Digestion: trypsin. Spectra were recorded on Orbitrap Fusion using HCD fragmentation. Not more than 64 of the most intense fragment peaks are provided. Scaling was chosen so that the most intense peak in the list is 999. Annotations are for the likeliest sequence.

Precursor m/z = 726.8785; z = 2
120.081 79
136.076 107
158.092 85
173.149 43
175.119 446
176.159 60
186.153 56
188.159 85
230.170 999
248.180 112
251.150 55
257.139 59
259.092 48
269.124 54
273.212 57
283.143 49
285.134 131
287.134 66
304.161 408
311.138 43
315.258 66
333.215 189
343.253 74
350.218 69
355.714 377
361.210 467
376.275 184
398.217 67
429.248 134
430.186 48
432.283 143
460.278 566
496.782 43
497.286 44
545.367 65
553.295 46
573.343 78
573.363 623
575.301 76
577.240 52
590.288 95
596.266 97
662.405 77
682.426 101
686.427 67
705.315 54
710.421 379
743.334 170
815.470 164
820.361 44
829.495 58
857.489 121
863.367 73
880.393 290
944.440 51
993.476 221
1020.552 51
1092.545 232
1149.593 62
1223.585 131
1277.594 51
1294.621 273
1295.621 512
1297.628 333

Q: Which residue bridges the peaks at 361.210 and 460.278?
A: That is a gap of 99.068, so it matches valine (V) (residue mass 99.068).

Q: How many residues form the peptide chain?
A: The peptide is 9 residues long.

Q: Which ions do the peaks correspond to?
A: 120.081: imm(F) | 136.076: imm(Y) | 158.092: y1-NH3 | 175.119: y1 | 230.170: tag ion | 251.150: IH internal | 257.139: HF-CO internal | 259.092: EE internal | 283.143: FY-CO internal | 285.134: HF internal | 287.134: y2-NH3 | 304.161: y2 | 311.138: FY internal | 333.215: a1 | 350.218: VIH internal | 355.714: b4++ | 361.210: b1 | 398.217: IHF internal | 429.248: b5++ | 432.283: a2 | 460.278: b2 | 497.286: VIHF internal | 545.367: a3 | 573.363: b3 | 575.301: b7++ | 577.240: HFYE internal | 596.266: y4 | 682.426: a4 | 710.421: b4 | 743.334: y5 | 829.495: a5 | 857.489: b5 | 863.367: y6-NH3 | 880.393: y6 | 993.476: y7 | 1020.552: b6 | 1092.545: y8 | 1149.593: b7

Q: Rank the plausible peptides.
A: {"[TMT6plex]-MVIHFYEER": 0.99}

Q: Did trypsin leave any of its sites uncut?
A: Missed cleavages: none.

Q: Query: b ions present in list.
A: b1, b2, b3, b4, b5, b6 and b7.

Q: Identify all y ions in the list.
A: y1, y2, y4, y5, y6, y7 and y8.